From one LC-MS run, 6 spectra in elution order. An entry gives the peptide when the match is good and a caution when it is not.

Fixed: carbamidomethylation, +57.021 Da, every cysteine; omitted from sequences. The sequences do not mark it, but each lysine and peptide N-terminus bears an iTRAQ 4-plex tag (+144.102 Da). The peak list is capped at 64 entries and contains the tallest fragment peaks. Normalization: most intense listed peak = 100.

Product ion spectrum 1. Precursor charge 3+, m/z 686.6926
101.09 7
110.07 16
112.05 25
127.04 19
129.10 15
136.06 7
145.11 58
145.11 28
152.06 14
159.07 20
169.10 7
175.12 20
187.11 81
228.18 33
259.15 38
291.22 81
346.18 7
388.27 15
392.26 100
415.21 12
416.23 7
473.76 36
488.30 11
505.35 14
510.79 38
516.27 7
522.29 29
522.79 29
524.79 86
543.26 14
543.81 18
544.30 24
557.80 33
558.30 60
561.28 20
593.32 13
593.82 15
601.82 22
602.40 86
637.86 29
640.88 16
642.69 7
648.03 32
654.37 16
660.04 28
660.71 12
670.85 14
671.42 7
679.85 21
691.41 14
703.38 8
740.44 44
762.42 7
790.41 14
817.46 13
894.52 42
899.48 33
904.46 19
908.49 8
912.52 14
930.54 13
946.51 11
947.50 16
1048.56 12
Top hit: NSSQTGGKPGSS[Phospho]PITK
Certainty: 90%
Alternative assignments: NSSQTGGKPGS[Phospho]SPITK - 10%
Mass error: +1.9 ppm
Matched intensity: 38%
Backbone bonds with an ion: 9 of 15
Source protein: Mediator of RNA polymerase II transcription subunit 1 (Med1, Q925J9)
Assignments, taking the likeliest candidate:
291.22 → y1
392.26 → y2
505.35 → y3
602.40 → y4
259.15 → b1
346.18 → b2
561.28 → b4
1048.56 → b8
524.79 → b8++
601.82 → b10++
671.42 → y5-H3PO4
912.52 → y8-H3PO4
415.21 → b3-H2O
543.26 → b4-H2O
516.27 → b8-NH3++
679.85 → b12-H3PO4++
488.30 → internal TGGK
145.11 → intact tag

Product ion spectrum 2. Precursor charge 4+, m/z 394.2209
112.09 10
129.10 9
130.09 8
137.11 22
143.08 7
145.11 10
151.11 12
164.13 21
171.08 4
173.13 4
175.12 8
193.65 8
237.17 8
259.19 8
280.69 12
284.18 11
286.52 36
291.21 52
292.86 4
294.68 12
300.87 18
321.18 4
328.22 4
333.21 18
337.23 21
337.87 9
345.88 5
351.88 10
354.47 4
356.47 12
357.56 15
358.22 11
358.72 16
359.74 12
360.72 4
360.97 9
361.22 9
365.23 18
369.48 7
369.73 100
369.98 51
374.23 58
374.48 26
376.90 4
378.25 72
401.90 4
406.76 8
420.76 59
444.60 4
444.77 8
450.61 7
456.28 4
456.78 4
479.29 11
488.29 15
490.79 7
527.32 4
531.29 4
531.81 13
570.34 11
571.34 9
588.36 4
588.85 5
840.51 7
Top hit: RLSSLRAS[Phospho]TSK
Certainty: 95%
Mass error: -3.0 ppm
Matched intensity: 53%
Backbone bonds with an ion: 6 of 10
Source protein: Small ribosomal subunit protein eS6 (Rps6, P62754)
Assignments:
291.21 → y1
378.25 → y2
479.29 → y3
151.11 → b1++
588.36 → b4
294.68 → b4++
286.52 → b6+++
361.22 → y2-NH3
444.77 → y7-H3PO4++
488.29 → y8-H3PO4++
531.81 → y9-H3PO4++
570.34 → b4-H2O
571.34 → b4-NH3
840.51 → b6-NH3
420.76 → b6-NH3++
456.28 → b7-NH3++
369.73 → precursor-H3PO4++++
112.09 → immonium R-NH3
145.11 → intact tag
369.98 → precursor-H3PO4++++ M+1
456.78 → b7-NH3++ M+1

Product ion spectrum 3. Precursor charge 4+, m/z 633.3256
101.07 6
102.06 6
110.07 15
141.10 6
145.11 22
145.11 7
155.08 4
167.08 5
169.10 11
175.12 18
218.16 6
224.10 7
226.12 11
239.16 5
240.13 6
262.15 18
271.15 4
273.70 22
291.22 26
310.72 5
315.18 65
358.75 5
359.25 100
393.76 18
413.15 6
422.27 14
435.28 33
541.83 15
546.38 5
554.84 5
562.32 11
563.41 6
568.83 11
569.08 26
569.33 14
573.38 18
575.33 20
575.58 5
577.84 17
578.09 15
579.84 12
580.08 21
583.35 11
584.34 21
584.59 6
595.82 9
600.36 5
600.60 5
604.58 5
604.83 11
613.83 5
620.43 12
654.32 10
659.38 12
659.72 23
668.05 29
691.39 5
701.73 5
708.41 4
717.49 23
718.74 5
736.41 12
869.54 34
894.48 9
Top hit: TS[Phospho]PPRLGSQTGPAATS[Phospho]PGKK
Certainty: 70%
Alternative assignments: T[Phospho]SPPRLGSQTGPAATS[Phospho]PGKK - 15%
Source protein: Rho GTPase-activating protein 22 (Arhgap22, Q8BL80)
Assignments, taking the likeliest candidate:
291.22 → y1
563.41 → y2
620.43 → y3
310.72 → y3++
717.49 → y4
359.25 → y4++
413.15 → b2
546.38 → y2-NH3
273.70 → y2-NH3++
393.76 → y5-H3PO4++
315.18 → b2-H3PO4
604.83 → b11-H3PO4++
218.16 → a1
226.12 → internal GPA
240.13 → internal PAA
101.07 → immonium Q
145.11 → intact tag

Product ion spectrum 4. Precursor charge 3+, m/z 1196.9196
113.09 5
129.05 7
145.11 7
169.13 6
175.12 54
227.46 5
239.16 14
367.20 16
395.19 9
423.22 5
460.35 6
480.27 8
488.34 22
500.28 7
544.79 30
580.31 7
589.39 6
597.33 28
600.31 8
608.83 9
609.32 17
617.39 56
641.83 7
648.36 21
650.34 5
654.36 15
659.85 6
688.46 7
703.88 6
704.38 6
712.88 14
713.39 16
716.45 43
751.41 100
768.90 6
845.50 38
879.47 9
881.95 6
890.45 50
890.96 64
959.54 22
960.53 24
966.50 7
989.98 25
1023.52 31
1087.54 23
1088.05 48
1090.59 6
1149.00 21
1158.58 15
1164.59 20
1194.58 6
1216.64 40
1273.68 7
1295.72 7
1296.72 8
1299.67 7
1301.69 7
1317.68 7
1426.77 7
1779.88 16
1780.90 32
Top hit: AKEVENEQTPVS[Phospho]EPEEEKGSQPGPPVER
Certainty: 60%
Alternative assignments: AKEVENEQT[Phospho]PVSEPEEEKGSQPGPPVER - 35%
Source protein: Band 4.1-like protein 2 (Epb41l2, O70318)
Assignments, taking the likeliest candidate:
175.12 → y1
500.28 → y4
597.33 → y5
654.36 → y6
751.41 → y7
879.47 → y8
966.50 → y9
1023.52 → y10
1295.72 → y11
648.36 → y11++
712.88 → y12++
1779.88 → y15
890.45 → y15++
488.34 → b2
617.39 → b3
716.45 → b4
845.50 → b5
959.54 → b6
480.27 → b6++
544.79 → b7++
1216.64 → b8
608.83 → b8++
1317.68 → b9
580.31 → y5-NH3
703.88 → y12-H2O++
704.38 → y12-NH3++
768.90 → y13-NH3++
881.95 → y15-NH3++
1087.54 → y19-H3PO4++
600.31 → b8-NH3++
1299.67 → b9-H2O
650.34 → b9-H2O++
460.35 → a2
589.39 → a3
688.46 → a4
423.22 → internal PPVE
145.11 → intact tag
713.39 → y12++ M+1
890.96 → y15++ M+1
960.53 → b6 M+1
1088.05 → y19-H3PO4++ M+1
1296.72 → y11 M+1
1780.90 → y15 M+1

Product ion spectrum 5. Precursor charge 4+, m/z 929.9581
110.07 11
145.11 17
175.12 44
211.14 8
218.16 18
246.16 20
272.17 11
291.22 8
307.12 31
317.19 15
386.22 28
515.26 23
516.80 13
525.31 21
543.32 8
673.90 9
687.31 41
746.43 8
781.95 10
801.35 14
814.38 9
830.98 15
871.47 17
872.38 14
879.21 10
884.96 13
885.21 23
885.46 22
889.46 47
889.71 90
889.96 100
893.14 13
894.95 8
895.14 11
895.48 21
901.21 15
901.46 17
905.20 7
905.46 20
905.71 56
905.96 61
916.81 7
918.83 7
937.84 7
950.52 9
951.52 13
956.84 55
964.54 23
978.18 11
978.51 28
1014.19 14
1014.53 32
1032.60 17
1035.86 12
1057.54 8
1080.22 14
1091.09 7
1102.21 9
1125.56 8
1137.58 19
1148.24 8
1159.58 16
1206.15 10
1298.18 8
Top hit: TAS[Phospho]EGDGGAAGGAGTAGGRPM[Oxidation]SVAGSPLSPGPVRAPLSR
Certainty: 90%
Mass error: +4.7 ppm
Matched intensity: 39%
Backbone bonds with an ion: 8 of 38
Source protein: Insulin receptor substrate 2 (Irs2, P81122)
Assignments:
175.12 → y1
543.32 → y5
525.31 → y10++
673.90 → y13++
830.98 → y17++
978.18 → y33+++
246.16 → b1
317.19 → b2
1032.60 → y10-NH3
516.80 → y10-NH3++
386.22 → b3-H3PO4
515.26 → b4-H3PO4
687.31 → b6-H3PO4
801.35 → b8-H3PO4
872.38 → b9-H3PO4
814.38 → b19-H3PO4++
218.16 → a1
905.46 → precursor-H3PO4++++
145.11 → intact tag
905.71 → precursor-H3PO4++++ M+1
905.96 → precursor-H3PO4++++ M+2
978.51 → y33+++ M+1

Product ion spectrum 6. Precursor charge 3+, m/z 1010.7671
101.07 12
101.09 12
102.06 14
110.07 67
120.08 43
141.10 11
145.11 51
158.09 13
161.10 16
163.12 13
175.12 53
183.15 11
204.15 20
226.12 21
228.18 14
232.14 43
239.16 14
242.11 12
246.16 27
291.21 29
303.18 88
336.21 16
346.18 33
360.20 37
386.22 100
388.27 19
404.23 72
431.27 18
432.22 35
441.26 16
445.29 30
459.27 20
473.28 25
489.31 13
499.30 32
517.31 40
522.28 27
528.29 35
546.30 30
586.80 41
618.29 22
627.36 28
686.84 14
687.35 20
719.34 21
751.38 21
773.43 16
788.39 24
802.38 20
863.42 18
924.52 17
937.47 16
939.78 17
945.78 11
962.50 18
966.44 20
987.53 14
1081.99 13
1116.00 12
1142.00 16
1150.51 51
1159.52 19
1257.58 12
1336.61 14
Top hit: SATLSS[Phospho]TESTAS[Phospho]GMQDEVRAVGEEQR
Certainty: 15%
Alternative assignments: SATLS[Phospho]STESTAS[Phospho]GMQDEVRAVGEEQR - 15%; SATLS[Phospho]STES[Phospho]TASGMQDEVRAVGEEQR - 15%; SATLSS[Phospho]TES[Phospho]TASGMQDEVRAVGEEQR - 10%
Assignments, taking the likeliest candidate:
175.12 → y1
432.22 → y3
618.29 → y5
788.39 → y7
522.28 → y9++
586.80 → y10++
802.38 → y14++
232.14 → b1
303.18 → b2
404.23 → b3
517.31 → b4
158.09 → y1-NH3
966.44 → y18-H3PO4++
386.22 → b3-H2O
499.30 → b4-H2O
204.15 → a1
489.31 → a4
101.07 → immonium Q
102.06 → immonium E
145.11 → intact tag

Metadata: Sampled organism(s): Mus musculus. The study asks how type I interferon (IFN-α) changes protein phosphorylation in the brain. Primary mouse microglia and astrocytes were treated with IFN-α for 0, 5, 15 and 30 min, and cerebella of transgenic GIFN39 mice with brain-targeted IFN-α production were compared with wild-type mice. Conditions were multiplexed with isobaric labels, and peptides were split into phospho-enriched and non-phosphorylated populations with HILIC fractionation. Experimental condition: material: primary astrocytes; extract: singly phosphorylated peptides; fraction: 2. The protease used was trypsin. The measurements were made on Q Exactive.